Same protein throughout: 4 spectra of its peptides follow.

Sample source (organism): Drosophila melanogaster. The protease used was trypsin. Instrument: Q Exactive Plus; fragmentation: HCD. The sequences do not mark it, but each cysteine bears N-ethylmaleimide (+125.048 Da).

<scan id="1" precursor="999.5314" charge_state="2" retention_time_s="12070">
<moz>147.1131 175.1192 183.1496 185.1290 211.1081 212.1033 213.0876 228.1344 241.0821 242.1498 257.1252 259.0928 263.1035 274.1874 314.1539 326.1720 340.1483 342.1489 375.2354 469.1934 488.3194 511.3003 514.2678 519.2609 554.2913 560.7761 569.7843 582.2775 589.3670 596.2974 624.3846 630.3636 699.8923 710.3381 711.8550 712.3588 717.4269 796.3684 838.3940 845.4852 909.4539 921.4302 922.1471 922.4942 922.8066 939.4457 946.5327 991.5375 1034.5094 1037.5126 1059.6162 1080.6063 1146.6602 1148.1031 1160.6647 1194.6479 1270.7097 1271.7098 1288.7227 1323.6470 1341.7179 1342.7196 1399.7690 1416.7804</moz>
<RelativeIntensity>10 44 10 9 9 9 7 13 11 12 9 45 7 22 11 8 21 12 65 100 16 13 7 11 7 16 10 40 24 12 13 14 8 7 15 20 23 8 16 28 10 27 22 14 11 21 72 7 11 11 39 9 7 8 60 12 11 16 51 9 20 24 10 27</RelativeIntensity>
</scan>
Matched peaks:
y1 +R	175.1192
y2 +V	274.1874
y3 +T	375.2354
y4 +L	488.3194
y5 +T	589.3670
y6 +Q	717.4269
y7 +Q	845.4852
y8 +T	946.5327
y9 +L	1059.6162
y10 +T	1160.6647
y11 +Q	1288.7227
y12 +Q	1416.7804
b2 +[-17.0265]-QV	211.1081
b3 +E	340.1483
b4 +E	469.1934
b5 +L	582.2775
b6 +Q	710.3381
b7 +Q	838.3940
b8 +T	939.4457
y11-H2O	1270.7097
y12-H2O^2	699.8923
b8-H2O	921.4302
b9-H2O	1034.5094
internal-EE-H2O	241.0821
internal-LQ	242.1498
internal-QQ	257.1252
internal-EE	259.0928
y11-H2O+i	1271.7098
Rank 1: [-17.0265]-QVEELQQTLTQQTLTVR (99%)

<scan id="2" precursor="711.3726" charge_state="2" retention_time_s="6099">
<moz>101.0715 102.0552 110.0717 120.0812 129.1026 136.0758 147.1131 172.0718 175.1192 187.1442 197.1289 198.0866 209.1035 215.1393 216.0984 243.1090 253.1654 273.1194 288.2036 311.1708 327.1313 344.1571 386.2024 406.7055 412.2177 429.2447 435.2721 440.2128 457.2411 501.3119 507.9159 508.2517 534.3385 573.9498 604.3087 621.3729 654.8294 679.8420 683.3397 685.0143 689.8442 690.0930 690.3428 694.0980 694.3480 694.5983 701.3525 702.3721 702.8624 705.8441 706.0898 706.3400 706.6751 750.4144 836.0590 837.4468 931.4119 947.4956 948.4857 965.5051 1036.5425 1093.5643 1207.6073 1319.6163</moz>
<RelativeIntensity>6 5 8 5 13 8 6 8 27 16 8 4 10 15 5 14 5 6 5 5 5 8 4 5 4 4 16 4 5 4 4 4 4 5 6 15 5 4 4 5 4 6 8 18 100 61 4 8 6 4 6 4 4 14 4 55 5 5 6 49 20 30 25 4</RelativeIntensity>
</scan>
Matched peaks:
y1 +R	175.1192
y2 +I	288.2036
y3 +F	435.2721
y4 +V	534.3385
y5 +S	621.3729
y6 +E	750.4144
y7 +S	837.4468
y8 +Q	965.5051
y9 +A	1036.5425
y10 +G	1093.5643
y11 +N	1207.6073
y11^2	604.3087
y12^2 +T	654.8294
b2 +LT	215.1393
b4 +NG	386.2024
b5 +A	457.2411
y8-H2O	947.4956
y8-NH3	948.4857
b2-H2O	197.1289
b3-H2O	311.1708
b5-NH3	440.2128
a2	187.1442
a5	429.2447
prec-H2O^2	702.3721
prec-NH3^2	702.8624
internal-NG	172.0718
internal-TN-H2O	198.0866
internal-TN	216.0984
internal-NGA	243.1090
internal-TNG	273.1194
internal-TNGA	344.1571
immonium Q	101.0715
immonium E	102.0552
immonium F	120.0812
Rank 1: LTNGAQSESVFIR (99%)

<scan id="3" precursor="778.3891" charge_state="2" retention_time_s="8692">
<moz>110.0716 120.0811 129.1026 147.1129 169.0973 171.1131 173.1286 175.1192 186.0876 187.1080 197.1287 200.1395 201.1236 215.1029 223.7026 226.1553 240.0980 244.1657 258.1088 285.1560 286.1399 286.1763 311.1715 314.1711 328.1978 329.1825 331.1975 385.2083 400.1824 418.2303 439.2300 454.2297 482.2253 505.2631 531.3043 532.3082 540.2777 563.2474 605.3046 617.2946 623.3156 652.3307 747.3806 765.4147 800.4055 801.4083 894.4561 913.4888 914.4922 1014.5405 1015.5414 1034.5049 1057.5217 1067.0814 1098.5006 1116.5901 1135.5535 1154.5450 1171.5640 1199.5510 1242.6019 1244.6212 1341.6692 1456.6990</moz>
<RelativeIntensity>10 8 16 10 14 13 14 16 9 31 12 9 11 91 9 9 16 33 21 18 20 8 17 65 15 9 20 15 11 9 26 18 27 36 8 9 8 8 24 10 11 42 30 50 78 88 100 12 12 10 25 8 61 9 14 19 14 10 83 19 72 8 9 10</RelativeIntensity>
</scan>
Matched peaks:
y1 +K	147.1129
y2 +P	244.1657
y3 +S	331.1975
y4 +S	418.2303
y5 +S	505.2631
y6 +F	652.3307
y7 +L	765.4147
y8 +E	894.4561
y9 +Y	1057.5217
y10 +N	1171.5640
y11 +A	1242.6019
y12 +V	1341.6692
y13 +D	1456.6990
b2 +VD	215.1029
b3 +V	314.1711
b4 +A	385.2083
y1-H2O	129.1026
y2-H2O	226.1553
y10-NH3	1154.5450
b5-NH3	482.2253
a2	187.1080
a3	286.1763
internal-VA	171.1131
internal-AN	186.0876
internal-VAN	285.1560
internal-DVA	286.1399
internal-DVAN	400.1824
immonium F	120.0811
Rank 1: VDVANYELFSSSPK (99%)

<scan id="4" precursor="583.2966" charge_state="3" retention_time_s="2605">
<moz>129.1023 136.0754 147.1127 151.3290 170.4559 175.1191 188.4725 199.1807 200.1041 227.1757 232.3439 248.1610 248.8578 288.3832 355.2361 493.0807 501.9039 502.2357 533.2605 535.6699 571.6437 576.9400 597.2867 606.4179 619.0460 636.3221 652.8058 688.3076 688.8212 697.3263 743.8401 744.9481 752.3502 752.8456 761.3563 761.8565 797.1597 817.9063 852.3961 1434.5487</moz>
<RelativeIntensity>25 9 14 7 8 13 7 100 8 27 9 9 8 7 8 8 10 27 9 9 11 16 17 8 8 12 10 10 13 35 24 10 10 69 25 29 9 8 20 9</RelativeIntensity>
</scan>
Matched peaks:
y1 +K	147.1127
y2 +T	248.1610
y5 +HNH	636.3221
y7 +TD	852.3961
y9^2 +NV	533.2605
y10^2 +Q	597.2867
y12^2 +AE	697.3263
y13^2 +Q	761.3563
y14^2 +I	817.9063
b2 +LI	227.1757
b3 +Q	355.2361
y1-H2O	129.1023
y11-H2O^2	652.8058
y13-H2O^2	752.3502
y13-NH3^2	752.8456
a2	199.1807
internal-QA	200.1041
y13^2+i	761.8565
Rank 1: LIQAEQNVTDHNHTK (99%)

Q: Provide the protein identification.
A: LD18032p (CG17465, Q9VIK7).

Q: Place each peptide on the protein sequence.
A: VDVANYELFSSSPK (451-464), LIQAEQNVTDHNHTK (694-708), LTNGAQSESVFIR (909-921), QVEELQQTLTQQTLTVR (950-966).

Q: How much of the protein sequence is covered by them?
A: They account for 59 of the protein's 1417 residues (4%).